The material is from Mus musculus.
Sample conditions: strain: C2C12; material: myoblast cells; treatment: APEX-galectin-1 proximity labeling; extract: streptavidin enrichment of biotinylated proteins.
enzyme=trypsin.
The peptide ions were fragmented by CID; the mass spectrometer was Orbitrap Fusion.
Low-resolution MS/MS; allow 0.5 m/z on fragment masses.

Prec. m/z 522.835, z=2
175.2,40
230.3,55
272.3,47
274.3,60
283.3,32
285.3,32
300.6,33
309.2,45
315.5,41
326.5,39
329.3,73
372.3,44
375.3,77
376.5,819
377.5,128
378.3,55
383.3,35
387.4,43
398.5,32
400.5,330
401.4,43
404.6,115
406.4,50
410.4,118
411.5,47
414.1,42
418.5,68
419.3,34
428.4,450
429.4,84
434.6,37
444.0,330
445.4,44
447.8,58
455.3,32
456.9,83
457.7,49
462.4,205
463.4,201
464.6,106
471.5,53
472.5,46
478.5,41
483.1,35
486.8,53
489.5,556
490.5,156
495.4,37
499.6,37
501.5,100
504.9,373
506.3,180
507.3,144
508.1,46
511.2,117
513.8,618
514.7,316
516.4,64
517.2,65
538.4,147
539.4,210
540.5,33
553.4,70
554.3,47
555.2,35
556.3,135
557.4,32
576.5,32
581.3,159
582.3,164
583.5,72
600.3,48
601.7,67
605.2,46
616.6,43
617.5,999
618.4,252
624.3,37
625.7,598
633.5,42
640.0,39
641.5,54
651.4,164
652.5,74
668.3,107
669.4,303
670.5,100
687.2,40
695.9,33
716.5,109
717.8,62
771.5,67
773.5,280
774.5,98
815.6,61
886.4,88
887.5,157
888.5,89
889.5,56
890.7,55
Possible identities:
* TGIGVQLK[TMT6plex] 0.99
Monoisotopic mass: 1043.6542 Da
Intensity explained: 50%
Bond coverage: 6 of 7
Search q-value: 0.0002
Organism: Mus musculus
Observed mass: 1043.655 Da
Order not fixed by the main ion series: T1-G2
Identified fragments: 376.5 [y1] | 489.5 [y2] | 617.5 [y3] | 716.5 [y4] | 773.5 [y5] | 444.0 [y6++] | 272.3 [b3] | 329.3 [b4] | 428.4 [b5] | 556.3 [b6] | 669.4 [b7] | 410.4 [b5-H2O] | 538.4 [b6-H2O] | 539.4 [b6-NH3] | 651.4 [b7-H2O] | 513.8 [precursor-H2O++] | 377.5 [y1 13C] | 429.4 [b5 13C] | 490.5 [y2 13C] | 540.5 [b6-NH3 13C] | 557.4 [b6 13C] | 618.4 [y3 13C] | 670.5 [b7 13C] | 774.5 [y5 13C]